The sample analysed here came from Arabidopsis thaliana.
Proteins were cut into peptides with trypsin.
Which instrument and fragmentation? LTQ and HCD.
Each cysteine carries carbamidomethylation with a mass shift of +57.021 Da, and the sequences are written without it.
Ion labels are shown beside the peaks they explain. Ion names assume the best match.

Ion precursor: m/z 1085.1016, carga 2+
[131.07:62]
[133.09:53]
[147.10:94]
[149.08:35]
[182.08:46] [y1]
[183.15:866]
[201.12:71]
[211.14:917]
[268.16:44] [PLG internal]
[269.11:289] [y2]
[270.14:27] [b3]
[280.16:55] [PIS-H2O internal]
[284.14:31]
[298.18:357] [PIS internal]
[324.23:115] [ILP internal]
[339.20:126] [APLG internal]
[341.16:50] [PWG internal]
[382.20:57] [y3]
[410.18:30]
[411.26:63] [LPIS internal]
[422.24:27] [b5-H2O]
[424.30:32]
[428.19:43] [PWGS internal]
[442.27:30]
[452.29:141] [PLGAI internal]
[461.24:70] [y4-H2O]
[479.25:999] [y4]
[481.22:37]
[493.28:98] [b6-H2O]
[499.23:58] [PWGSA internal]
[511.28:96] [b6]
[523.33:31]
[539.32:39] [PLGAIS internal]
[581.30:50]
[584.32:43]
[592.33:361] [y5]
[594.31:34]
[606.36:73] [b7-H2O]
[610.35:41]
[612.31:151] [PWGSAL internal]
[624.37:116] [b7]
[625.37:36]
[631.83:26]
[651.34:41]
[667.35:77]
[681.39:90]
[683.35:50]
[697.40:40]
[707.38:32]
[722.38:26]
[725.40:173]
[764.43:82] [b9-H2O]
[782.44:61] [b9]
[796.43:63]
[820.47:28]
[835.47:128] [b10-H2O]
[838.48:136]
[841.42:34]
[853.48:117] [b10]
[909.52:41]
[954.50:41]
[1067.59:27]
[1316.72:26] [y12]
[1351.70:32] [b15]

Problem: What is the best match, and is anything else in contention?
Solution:
1. TAPLGAISAAPWGSALILPISY - 99%

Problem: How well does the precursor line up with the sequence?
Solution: Theoretical m/z 1085.1013; mass error +0.2 ppm.

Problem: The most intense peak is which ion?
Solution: It is y4 at m/z 479.25: the last 4 residues (PISY), charge 1+.

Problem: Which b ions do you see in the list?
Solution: b3, b6, b7, b9, b10 and b15.